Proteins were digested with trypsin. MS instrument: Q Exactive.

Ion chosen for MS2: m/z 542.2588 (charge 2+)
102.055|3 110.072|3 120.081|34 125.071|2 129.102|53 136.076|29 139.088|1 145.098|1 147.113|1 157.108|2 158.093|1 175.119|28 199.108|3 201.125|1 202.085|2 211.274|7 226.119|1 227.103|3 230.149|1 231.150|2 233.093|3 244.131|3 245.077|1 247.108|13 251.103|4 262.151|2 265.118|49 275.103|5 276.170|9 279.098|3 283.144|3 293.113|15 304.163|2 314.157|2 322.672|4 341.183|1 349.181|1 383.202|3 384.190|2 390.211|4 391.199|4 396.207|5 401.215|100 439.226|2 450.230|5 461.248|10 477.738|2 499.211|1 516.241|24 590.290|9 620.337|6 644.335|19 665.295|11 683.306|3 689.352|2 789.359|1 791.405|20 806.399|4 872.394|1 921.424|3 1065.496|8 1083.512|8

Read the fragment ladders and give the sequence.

The precursor is at m/z 542.2588, its charge is 2+, and its neutral mass is 1082.503 Da.

From the C-terminus, the y series, with water plus one proton (19.018) as its origin:
y1 175.119: +156.101 = R
y2 304.163: +129.044 = E
y3 401.215: +97.052 = P
y4 516.241: +115.026 = D
y5 644.335: +128.094 = K
y6 791.405: +147.070 = F
The last y ion falls 292.11 short of MH+, which corresponds to a gap that may be E + Y (this step gives no order)

Here is the b series, read from the N-terminus and starting from a proton (1.007):
b2 293.113: +292.106 = a gap that may be E + Y (this step gives no order)
b ion 683.306: +390.193 = residues not identified by this step
From the last b ion to the whole peptide (MH+, less water): 382.19 = residues not identified by this step

These steps get as far as <gap 292.106>FKDPER, leaving the gaps open.

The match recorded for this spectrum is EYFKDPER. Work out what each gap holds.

292.106 Da is EY, whose residues add up to 292.106.
The whole peptide comes to 1082.503 Da, against 1082.503 measured.

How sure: 99%
Fragment annotation: {"401.215": "y3+", "265.118": "a2+", "120.081": "imm(F)", "136.076": "imm(Y)", "175.119": "y1+", "516.241": "y4+", "791.405": "y6+", "644.335": "y5+", "293.113": "b2+", "665.295": "b5-H2O+", "276.170": "internal FK", "1083.512": "precursor+", "396.207": "y6++", "275.103": "b2-H2O+", "391.199": "internal FKD", "322.672": "y5++", "102.055": "a1+", "683.306": "b5+", "244.131": "internal KD", "383.202": "y3-H2O+", "199.108": "internal PE-CO", "227.103": "internal PE", "477.738": "y7++", "384.190": "y3-NH3+", "304.163": "y2+", "157.108": "y1-H2O+", "314.157": "y5-NH3++", "499.211": "y4-NH3+", "158.093": "y1-NH3+", "341.183": "internal KDP"}